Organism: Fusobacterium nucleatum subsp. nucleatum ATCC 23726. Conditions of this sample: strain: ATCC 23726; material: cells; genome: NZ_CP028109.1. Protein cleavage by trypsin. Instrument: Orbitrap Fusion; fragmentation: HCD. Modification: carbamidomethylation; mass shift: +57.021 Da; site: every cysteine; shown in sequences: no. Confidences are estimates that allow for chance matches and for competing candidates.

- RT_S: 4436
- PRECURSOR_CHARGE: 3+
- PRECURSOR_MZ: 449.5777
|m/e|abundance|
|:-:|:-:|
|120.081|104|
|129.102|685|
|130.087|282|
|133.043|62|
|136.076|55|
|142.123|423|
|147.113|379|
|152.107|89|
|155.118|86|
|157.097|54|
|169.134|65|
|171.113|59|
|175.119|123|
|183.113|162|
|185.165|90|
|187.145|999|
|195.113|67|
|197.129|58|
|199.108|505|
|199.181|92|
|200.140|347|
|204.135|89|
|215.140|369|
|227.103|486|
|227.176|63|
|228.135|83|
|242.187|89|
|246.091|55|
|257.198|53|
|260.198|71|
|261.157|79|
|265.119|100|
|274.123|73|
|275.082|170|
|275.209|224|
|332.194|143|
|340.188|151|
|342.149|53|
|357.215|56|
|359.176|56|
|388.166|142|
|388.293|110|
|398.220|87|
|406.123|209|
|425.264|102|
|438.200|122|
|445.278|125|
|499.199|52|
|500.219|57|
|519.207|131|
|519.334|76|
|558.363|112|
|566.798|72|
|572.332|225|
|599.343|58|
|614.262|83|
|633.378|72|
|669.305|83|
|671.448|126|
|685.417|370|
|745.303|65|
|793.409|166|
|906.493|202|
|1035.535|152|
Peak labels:
- 147.11: y1
- 275.21: y2
- 388.29: y3
- 519.33: y4
- 633.38: y5
- 793.41: y6
- 906.49: y7
- 1035.54: y8
- 566.80: y9^2+
- 215.14: b2
- 129.10: y1-H2O
- 130.09: y1-NH3
- 257.20: y2-H2O
- 197.13: b2-H2O
- 187.15: a2
- 340.19: int. PEL
- 359.18: int. NML
- 388.17: int. LCN
- 406.12: int. CNM
- 500.22: int. PELC
- 519.21: int. LCNM
- 614.26: int. PELCN
- 745.30: int. PELCNM
- 133.04: C(cam) immonium
Leading candidate: ITPELCNMLKK
Probability correct: 99%
Lower-ranked matches: n/a
Molecular formula: C58H103N15O17S2; Calculated monoisotopic mass: 1345.7098 Da; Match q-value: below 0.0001; Source protein: L-lysine 2,3-aminomutase (kamA, Q8RHX4); Location: 213-223; Precursor neutral mass: 1345.711 Da